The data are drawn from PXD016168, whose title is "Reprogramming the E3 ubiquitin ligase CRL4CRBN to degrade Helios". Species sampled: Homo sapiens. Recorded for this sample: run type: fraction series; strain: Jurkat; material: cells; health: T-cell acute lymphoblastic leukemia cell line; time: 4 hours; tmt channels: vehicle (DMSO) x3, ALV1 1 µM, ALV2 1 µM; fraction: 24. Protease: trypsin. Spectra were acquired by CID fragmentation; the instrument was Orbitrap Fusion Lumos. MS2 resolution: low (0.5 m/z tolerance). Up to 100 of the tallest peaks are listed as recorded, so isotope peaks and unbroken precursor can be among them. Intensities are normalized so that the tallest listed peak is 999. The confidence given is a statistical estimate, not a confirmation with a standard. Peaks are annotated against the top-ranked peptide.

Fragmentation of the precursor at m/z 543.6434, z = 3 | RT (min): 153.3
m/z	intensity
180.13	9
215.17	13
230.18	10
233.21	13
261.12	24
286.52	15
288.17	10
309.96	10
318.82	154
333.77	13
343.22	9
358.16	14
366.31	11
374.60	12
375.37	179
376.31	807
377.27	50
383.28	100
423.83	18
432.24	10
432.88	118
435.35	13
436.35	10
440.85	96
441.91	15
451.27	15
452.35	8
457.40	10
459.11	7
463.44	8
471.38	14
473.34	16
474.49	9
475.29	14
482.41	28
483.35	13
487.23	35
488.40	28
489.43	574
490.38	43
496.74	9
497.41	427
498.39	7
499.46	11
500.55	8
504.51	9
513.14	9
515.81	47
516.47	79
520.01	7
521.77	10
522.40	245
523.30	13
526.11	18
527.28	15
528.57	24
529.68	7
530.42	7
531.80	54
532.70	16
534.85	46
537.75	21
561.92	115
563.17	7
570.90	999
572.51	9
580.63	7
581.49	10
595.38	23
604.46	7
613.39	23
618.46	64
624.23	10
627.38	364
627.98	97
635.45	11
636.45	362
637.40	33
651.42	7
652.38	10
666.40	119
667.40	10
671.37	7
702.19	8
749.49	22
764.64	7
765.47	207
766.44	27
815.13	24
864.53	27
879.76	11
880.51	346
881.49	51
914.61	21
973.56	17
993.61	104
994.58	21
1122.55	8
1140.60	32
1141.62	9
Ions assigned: 570.90 [b8 2+], 376.31 [y1], 489.43 [y2], 497.41 [b7 2+], 627.38 [b9 2+], 636.45 [y3], 880.51 [b6], 765.47 [b5], 375.37 [y4 2+], 318.82 [y3 2+], 666.40 [b4], 432.88 [y5 2+], 561.92 [b8-H2O 2+], 993.61 [b7], 383.28 [b5 2+], 440.85 [b6 2+], 881.49 [b6 13C], 377.27 [y1 13C], 490.38 [y2 13C], 637.40 [y3 13C], 1140.60 [b8], 482.41 [y6 2+], 766.44 [b5 13C], 864.53 [y5], 595.38 [b3], 749.49 [y4], 537.75 [precursor-H2O 3+], 994.58 [b7 13C], 667.40 [b4 13C], 1141.62 [b8 13C]
Putative IDs: {"(tmt)-AMYAVDLM(ox)LK(tmt)": "confident, 99%"}
Modified residues: a TMT 6/10/11-plex tag on the N-terminus, oxidation on M8 and a TMT 6/10/11-plex tag on K10 | Elemental formula: C68[13C]8H127N13[15N]2O19S2 | Monoisotopic mass: 1627.9083 Da | Precursor error: +0.0 ppm | Explained intensity: 80% | Bonds covered: 7 of 9 | Source protein: Tubulin--tyrosine ligase-like protein 12 (TTLL12, Q14166) | Location: 579-588 | Organism: Homo sapiens | Measured neutral mass: 1627.908 Da | Residues the ladder does not order: A1-Y3